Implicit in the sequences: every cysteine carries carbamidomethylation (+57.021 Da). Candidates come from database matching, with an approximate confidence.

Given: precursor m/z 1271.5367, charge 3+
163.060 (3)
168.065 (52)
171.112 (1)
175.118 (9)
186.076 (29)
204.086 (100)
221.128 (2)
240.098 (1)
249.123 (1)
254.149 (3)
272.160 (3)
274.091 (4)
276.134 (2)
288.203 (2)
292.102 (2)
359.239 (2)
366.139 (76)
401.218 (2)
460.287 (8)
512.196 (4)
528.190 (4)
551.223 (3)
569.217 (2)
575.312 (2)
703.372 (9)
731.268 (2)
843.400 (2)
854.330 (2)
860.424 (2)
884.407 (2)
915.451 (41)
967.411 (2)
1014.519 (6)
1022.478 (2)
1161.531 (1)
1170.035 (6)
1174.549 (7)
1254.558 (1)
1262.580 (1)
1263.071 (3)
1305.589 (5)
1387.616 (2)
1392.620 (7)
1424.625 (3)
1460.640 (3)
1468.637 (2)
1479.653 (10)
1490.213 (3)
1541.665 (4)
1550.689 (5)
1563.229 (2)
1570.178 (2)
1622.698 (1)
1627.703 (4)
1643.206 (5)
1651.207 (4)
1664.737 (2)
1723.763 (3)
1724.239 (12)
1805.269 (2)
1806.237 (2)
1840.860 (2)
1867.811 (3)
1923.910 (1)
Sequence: YLPVNSSLLTSDCSER with an N-glycan of about 1972 Da, composition not settled
Confidence in the match: high, 90%
Observed mass: 3811.588 Da
What each peak is:
163.060 (3) unassigned
168.065 (52) HexNAc-2H2O oxonium
171.112 (1) unassigned
175.118 (9) y1
186.076 (29) HexNAc-H2O oxonium
204.086 (100) HexNAc oxonium
221.128 (2) unassigned
240.098 (1) unassigned
249.123 (1) unassigned
254.149 (3) unassigned
272.160 (3) unassigned
274.091 (4) unassigned
276.134 (2) unassigned
288.203 (2) unassigned
292.102 (2) unassigned
359.239 (2) unassigned
366.139 (76) HexHexNAc oxonium
401.218 (2) unassigned
460.287 (8) unassigned
512.196 (4) HexHexNAcFuc oxonium
528.190 (4) Hex2HexNAc oxonium
551.223 (3) y4
569.217 (2) unassigned
575.312 (2) unassigned
703.372 (9) unassigned
731.268 (2) unassigned
843.400 (2) unassigned
854.330 (2) y7
860.424 (2) unassigned
884.407 (2) unassigned
915.451 (41) unassigned
967.411 (2) y8
1014.519 (6) unassigned
1022.478 (2) Y1^2+
1161.531 (1) unassigned
1170.035 (6) unassigned
1174.549 (7) unassigned
1254.558 (1) y11
1262.580 (1) unassigned
1263.071 (3) unassigned
1305.589 (5) unassigned
1387.616 (2) unassigned
1392.620 (7) unassigned
1424.625 (3) unassigned
1460.640 (3) unassigned
1468.637 (2) unassigned
1479.653 (10) unassigned
1490.213 (3) unassigned
1541.665 (4) unassigned
1550.689 (5) unassigned
1563.229 (2) unassigned
1570.178 (2) unassigned
1622.698 (1) unassigned
1627.703 (4) unassigned
1643.206 (5) unassigned
1651.207 (4) unassigned
1664.737 (2) unassigned
1723.763 (3) unassigned
1724.239 (12) unassigned
1805.269 (2) unassigned
1806.237 (2) unassigned
1840.860 (2) Y0
1867.811 (3) unassigned
1923.910 (1) unassigned

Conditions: Proteins were proteolysed with trypsin. Which fragmentation method? HCD.